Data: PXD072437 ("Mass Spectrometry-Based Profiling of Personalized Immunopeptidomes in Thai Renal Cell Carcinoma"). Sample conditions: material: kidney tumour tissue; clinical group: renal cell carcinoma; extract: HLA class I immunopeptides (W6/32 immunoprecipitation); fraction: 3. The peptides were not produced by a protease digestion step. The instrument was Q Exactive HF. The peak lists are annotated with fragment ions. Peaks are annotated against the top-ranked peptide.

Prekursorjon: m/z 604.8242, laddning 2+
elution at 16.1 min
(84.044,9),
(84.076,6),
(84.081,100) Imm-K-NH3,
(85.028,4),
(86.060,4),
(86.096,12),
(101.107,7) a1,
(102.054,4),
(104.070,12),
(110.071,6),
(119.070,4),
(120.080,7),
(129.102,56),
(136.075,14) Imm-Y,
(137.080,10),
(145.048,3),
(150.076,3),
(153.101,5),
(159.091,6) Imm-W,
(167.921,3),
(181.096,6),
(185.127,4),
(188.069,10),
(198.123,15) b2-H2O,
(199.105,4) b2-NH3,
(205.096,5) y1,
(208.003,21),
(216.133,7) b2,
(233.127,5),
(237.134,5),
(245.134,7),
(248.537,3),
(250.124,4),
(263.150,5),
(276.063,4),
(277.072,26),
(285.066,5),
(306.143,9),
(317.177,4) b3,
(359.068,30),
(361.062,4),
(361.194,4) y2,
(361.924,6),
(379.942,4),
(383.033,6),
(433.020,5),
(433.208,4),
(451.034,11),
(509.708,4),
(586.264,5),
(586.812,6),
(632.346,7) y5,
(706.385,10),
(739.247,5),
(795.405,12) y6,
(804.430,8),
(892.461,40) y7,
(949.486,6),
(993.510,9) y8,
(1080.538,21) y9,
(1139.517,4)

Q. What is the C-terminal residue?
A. The residue is tryptophan (W).

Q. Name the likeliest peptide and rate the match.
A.
1. KSTPYTAVRW | 0.99

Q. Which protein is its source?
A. Protein RER1 (RER1, O15258), residues 35 to 44.

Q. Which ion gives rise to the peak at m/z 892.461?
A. The m/z 892.461 peak is y7, meaning the last 7 residues (PYTAVRW), charge 1+.